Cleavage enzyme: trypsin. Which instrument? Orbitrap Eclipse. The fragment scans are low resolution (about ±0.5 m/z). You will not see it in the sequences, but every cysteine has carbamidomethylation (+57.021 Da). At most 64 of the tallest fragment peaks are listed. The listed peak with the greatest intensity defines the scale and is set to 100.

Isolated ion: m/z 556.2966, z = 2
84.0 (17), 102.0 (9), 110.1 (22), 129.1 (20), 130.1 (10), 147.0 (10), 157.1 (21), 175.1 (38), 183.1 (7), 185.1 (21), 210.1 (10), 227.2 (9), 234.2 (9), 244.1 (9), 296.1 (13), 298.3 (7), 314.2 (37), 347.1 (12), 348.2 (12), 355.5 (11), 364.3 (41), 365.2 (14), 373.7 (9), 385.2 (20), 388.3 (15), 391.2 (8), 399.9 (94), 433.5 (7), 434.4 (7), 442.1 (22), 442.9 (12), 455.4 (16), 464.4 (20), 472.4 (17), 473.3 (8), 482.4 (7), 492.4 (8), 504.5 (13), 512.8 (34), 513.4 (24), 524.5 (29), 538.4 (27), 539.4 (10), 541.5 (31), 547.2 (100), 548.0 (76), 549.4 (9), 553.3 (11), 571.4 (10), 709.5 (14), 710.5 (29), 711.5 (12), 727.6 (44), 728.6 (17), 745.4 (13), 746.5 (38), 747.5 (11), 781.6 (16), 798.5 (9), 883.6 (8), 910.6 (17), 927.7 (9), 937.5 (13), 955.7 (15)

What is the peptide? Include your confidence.
SPEAPLEGRR, probability 0.99

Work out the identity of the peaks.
{"157.1": "a2", "175.1": "y1", "185.1": "b2", "296.1": "b3-H2O", "314.2": "b3", "364.3": "y6^2+", "385.2": "b4", "388.3": "y3", "399.9": "y7^2+", "464.4": "y8^2+", "482.4": "b5", "512.8": "y9^2+", "547.2": "p-H2O^2+", "709.5": "y6-H2O", "727.6": "y6", "728.6": "y6 iso1", "798.5": "y7", "927.7": "y8", "937.5": "b9"}

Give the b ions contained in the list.
b2, b3, b4, b5 and b9.

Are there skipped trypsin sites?
missed=1; after R9.

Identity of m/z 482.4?
Ion: b5. m/z: 482.4. Corresponds to the first 5 residues (SPEAP), charge 1+.